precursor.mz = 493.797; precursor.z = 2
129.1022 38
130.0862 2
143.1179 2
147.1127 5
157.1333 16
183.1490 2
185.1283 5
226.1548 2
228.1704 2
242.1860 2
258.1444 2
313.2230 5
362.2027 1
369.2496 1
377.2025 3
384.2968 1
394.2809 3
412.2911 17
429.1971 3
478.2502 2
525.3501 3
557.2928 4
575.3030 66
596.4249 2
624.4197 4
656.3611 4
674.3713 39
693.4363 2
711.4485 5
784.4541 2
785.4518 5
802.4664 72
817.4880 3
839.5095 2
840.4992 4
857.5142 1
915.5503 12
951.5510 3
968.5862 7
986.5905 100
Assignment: ALKVPTTEK, probability 99%
Elemental formula: C44H79N11O14; Calculated mass: 985.5808 Da; Explained intensity: 89%; Backbone bonds with an ion: 7 of 8; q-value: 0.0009; Observed mass: 985.579 Da; Order not fixed by the main ion series: T7-E8
Matched peaks: 129.1022 y1-H2O, 130.0862 y1-NH3, 147.1127 y1, 157.1333 a2, 185.1283 b2, 228.1704 int. KV, 242.1860 int. LK, 258.1444 y2-H2O, 313.2230 b3, 377.2025 y3, 384.2968 a4, 394.2809 b4-H2O, 412.2911 b4, 429.1971 int. PTTE, 478.2502 y4, 557.2928 y5-H2O, 575.3030 y5, 656.3611 y6-H2O, 674.3713 y6, 784.4541 y7-H2O, 802.4664 y7, 915.5503 y8, 986.5905 precursor

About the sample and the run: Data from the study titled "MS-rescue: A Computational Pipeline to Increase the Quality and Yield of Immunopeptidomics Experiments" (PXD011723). The sample comes from Homo sapiens. These peptides were analyzed without prior protease digestion. Source instrument: Orbitrap Fusion Lumos.